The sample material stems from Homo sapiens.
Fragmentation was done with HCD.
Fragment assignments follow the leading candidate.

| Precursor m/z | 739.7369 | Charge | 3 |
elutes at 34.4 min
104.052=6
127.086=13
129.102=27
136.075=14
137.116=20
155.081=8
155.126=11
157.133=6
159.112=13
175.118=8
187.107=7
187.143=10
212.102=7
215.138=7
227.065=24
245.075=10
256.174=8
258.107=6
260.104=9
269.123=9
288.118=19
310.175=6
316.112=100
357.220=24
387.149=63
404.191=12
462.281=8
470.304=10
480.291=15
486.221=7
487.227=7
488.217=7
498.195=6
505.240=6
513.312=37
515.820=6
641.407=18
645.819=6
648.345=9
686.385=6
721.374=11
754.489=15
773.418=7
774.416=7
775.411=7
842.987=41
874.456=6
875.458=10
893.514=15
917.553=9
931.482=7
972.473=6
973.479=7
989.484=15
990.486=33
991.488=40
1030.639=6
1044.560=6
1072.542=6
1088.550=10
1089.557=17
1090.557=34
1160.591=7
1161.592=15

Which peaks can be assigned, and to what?
842.987 y14^2+, 513.312 y4, 641.407 y5, 754.489 y6, 893.514 y15^2+, 136.075 immonium Y, 127.086 a2, 917.553 y7, 269.123 b3, 155.081 b2, 175.118 y1, 515.820 y8^2+, 1072.542 b10, 1030.639 y8

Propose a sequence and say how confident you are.
1. GPNYTPGKKEDLYLKPIQR: 0.99

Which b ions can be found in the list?
b2, b3 and b10.

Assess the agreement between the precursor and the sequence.
Calc. m/z 739.7391, error -2.9 ppm.

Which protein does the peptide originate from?
Elongation factor 2 (EEF2, P13639), residues 431 to 449.